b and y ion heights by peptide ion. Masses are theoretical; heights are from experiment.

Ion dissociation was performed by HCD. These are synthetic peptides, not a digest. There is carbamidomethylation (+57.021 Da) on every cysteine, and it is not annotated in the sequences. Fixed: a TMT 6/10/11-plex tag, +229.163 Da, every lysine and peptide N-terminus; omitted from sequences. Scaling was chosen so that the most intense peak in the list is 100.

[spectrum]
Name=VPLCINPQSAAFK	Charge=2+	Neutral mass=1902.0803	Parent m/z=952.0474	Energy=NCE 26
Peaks
• 329.239 → 100 <b(1)>,
• 376.276 → 12 <y(1)>,
• 523.344 → 12 <y(2)>,
• 594.381 → 6 <y(3)>,
• 699.406 → 6 <b(4)>,
• 787.932 → 56 <y(12)++>,
• 812.490 → 12 <b(5)>,
• 926.533 → 19 <b(6)>,
• 977.562 → 31 <y(7)>,
• 1091.605 → 12 <y(8)>,
• 1574.856 → 44 <y(12)>

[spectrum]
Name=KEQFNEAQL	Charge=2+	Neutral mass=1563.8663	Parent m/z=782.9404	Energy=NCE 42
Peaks
• 132.102 → 9 <y(1)>,
• 260.160 → 4 <y(2)>,
• 496.302 → 35 <b(4)++>,
• 553.324 → 100 <b(5)++>,
• 587.428 → 17 <b(1)>,
• 617.845 → 65 <b(6)++>,
• 653.364 → 16 <b(7)++>,
• 716.471 → 12 <b(2)>,
• 717.393 → 1 <b(8)++>,
• 844.529 → 10 <b(3)>,
• 991.598 → 4 <b(4)>,
• 1105.641 → 11 <b(5)>,
• 1234.683 → 7 <b(6)>,
• 1305.720 → 1 <b(7)>

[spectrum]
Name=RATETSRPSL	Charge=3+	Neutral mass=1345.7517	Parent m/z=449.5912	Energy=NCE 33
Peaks
• 132.102 → 54 <y(1)>,
• 193.639 → 31 <b(1)++>,
• 219.134 → 8 <y(2)>,
• 229.158 → 15 <b(2)++>,
• 316.187 → 54 <y(3)>,
• 344.203 → 46 <b(4)++>,
• 394.727 → 23 <b(5)++>,
• 438.243 → 38 <b(6)++>,
• 516.293 → 38 <b(7)++>,
• 559.320 → 85 <y(5)>,
• 660.367 → 100 <y(6)>,
• 789.410 → 31 <y(7)>,
• 890.458 → 15 <y(8)>

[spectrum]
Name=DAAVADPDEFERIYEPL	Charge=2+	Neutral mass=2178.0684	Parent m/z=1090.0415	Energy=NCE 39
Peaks
• 132.102 → 3 <y(1)>,
• 229.155 → 26 <y(2)>,
• 345.197 → 78 <b(1)>,
• 416.234 → 65 <b(2)>,
• 487.271 → 100 <b(3)>,
• 586.340 → 47 <b(4)>,
• 657.377 → 22 <b(5)>,
• 772.404 → 75 <b(6)>,
• 790.446 → 10 <y(6)>,
• 919.488 → 2 <y(7)>,
• 975.968 → 1 <b(15)++>,
• 984.484 → 5 <b(8)>,
• 1066.557 → 5 <y(8)>,
• 1113.526 → 5 <b(9)>,
• 1195.599 → 17 <y(9)>,
• 1389.637 → 2 <b(11)>,
• 1407.679 → 33 <y(11)>

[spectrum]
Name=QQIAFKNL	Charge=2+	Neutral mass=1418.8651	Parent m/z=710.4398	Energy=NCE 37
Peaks
• 358.229 → 91 <b(1)>,
• 486.287 → 100 <b(2)>,
• 587.871 → 28 <b(6)++>,
• 599.371 → 81 <b(3)>,
• 603.403 → 41 <y(3)>,
• 644.893 → 32 <b(7)++>,
• 670.409 → 69 <b(4)>,
• 750.471 → 38 <y(4)>,
• 817.477 → 34 <b(5)>,
• 821.508 → 74 <y(5)>,
• 934.592 → 31 <y(6)>,
• 1062.651 → 40 <y(7)>

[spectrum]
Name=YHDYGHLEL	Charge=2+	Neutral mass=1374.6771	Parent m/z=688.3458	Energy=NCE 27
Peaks
• 261.145 → 1 <y(2)>,
• 374.229 → 3 <y(3)>,
• 393.234 → 3 <b(1)>,
• 433.206 → 2 <b(5)++>,
• 501.735 → 100 <b(6)++>,
• 511.287 → 5 <y(4)>,
• 530.292 → 3 <b(2)>,
• 558.277 → 55 <b(7)++>,
• 568.309 → 4 <y(5)>,
• 622.799 → 95 <b(8)++>,
• 645.319 → 27 <b(3)>,
• 731.372 → 9 <y(6)>,
• 808.383 → 6 <b(4)>,
• 846.399 → 1 <y(7)>,
• 865.404 → 14 <b(5)>,
• 1002.463 → 7 <b(6)>

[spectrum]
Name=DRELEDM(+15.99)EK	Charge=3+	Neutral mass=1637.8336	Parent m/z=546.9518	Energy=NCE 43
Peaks
• 251.153 → 13 <b(2)++>,
• 315.674 → 15 <b(3)++>,
• 345.197 → 12 <b(1)>,
• 372.216 → 5 <b(4)++>,
• 376.276 → 41 <y(1)>,
• 436.737 → 24 <b(5)++>,
• 494.251 → 100 <b(6)++>,
• 501.298 → 2 <b(2)>,
• 505.318 → 28 <y(2)>,
• 630.341 → 2 <b(3)>,
• 652.354 → 3 <y(3)>,
• 743.425 → 1 <b(4)>,
• 767.381 → 1 <y(4)>,
• 872.468 → 3 <b(5)>,
• 987.494 → 5 <b(6)>

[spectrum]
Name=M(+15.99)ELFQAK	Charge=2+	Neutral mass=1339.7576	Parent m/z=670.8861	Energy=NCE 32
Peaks
• 376.276 → 100 <y(1)>,
• 377.206 → 31 <b(1)>,
• 447.313 → 83 <y(2)>,
• 506.248 → 42 <b(2)>,
• 575.371 → 76 <y(3)>,
• 619.332 → 38 <b(3)>,
• 722.440 → 97 <y(4)>,
• 766.401 → 16 <b(4)>,
• 835.524 → 72 <y(5)>,
• 894.459 → 24 <b(5)>,
• 964.567 → 62 <y(6)>

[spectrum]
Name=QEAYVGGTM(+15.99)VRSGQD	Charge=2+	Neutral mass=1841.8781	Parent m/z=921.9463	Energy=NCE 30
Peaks
• 358.229 → 75 <b(1)>,
• 487.271 → 100 <b(2)>,
• 558.308 → 50 <b(3)>,
• 721.372 → 75 <b(4)>,
• 820.440 → 75 <b(5)>,
• 1023.452 → 25 <y(10)>

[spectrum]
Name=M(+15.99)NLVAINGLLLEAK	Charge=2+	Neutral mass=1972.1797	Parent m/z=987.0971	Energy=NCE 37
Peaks
• 376.276 → 100 <y(1)>,
• 377.206 → 12 <b(1)>,
• 447.313 → 81 <y(2)>,
• 491.249 → 18 <b(2)>,
• 576.355 → 61 <y(3)>,
• 604.333 → 25 <b(3)>,
• 689.440 → 47 <y(4)>,
• 774.438 → 25 <b(5)>,
• 802.524 → 37 <y(5)>,
• 887.522 → 13 <b(6)>,
• 915.608 → 10 <y(6)>,
• 972.629 → 35 <y(7)>,
• 1001.565 → 14 <b(7)>,
• 1058.587 → 6 <b(8)>,
• 1086.672 → 46 <y(8)>,
• 1171.671 → 7 <b(9)>,
• 1199.756 → 24 <y(9)>,
• 1270.793 → 50 <y(10)>,
• 1369.862 → 19 <y(11)>,
• 1482.946 → 4 <y(12)>,
• 1596.989 → 5 <y(13)>